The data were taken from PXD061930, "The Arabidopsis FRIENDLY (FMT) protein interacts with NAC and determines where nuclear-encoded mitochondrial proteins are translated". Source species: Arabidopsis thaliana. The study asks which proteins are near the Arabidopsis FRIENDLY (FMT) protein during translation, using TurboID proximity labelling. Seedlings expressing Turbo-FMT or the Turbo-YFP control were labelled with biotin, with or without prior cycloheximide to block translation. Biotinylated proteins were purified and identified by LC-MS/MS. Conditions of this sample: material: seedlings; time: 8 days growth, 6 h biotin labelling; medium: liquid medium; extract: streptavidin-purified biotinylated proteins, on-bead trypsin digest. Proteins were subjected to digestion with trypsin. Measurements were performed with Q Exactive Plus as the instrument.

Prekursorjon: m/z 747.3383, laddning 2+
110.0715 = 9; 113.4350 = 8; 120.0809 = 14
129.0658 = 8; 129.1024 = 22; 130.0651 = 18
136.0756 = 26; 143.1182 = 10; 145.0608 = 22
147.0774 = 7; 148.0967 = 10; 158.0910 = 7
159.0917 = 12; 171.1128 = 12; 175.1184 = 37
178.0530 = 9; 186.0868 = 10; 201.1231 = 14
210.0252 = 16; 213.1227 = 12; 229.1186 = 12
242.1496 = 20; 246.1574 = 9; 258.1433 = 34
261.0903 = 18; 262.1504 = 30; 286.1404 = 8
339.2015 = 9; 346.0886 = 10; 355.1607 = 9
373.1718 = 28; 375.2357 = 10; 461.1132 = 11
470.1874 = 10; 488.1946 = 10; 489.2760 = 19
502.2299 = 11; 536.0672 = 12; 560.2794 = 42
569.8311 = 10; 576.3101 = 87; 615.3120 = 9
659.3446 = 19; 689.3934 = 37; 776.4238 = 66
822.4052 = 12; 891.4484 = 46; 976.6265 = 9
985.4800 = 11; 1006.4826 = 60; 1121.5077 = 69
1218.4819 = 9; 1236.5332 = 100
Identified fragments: 175.1184 y(1) | 262.1504 y(2) | 375.2357 y(3) | 489.2760 y(4) | 576.3101 y(5) | 689.3934 y(6) | 776.4238 y(7) | 891.4484 y(8) | 1006.4826 y(9) | 1121.5077 y(10) | 1236.5332 y(11) | 145.0608 b(2) | 258.1433 b(3) | 373.1718 b(4) | 488.1946 b(5) | 158.0910 y(1)-NH3 | 355.1607 b(4)-H2O | 470.1874 b(5)-H2O | 143.1182 internal-GL-CO | 171.1128 internal-GL | 201.1231 internal-SL | 229.1186 internal-LD | 286.1404 internal-GLD | 346.0886 internal-DDD | 461.1132 internal-DDDD
Sequence: SGLDDDDSLSNLSR
Conf.: high
Theoretical neutral mass: 1492.6641 Da | Precursor mass error: -1.4 ppm | Matched intensity: 66% | Backbone bonds with an ion: 12 of 13 | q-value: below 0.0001 | Observed mass: 1492.662 Da | Residues whose order the peaks leave open: S1-G2